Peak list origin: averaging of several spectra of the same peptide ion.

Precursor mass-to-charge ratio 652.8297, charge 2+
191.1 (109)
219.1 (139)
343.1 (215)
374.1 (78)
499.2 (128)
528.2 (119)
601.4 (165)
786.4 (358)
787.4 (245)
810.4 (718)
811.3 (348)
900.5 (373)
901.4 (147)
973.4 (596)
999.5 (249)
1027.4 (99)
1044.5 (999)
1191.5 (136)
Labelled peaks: 810.4 = y7, 973.4 = y8, 1044.5 = y9, 1191.5 = y10, 1027.4 = y9-NH3, 811.3 = y7 isotope
Potential peptides:
* LFAYGTLNDYK (prob. 90%)
Modifications: none | Chemical formula: C62H89N13O18 | Monoisotopic mass: 1303.6449 Da | Matched intensity: 55%

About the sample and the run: Source species: Zea mays. Fragmentation by HCD. MS2 resolution: low (0.5 m/z tolerance).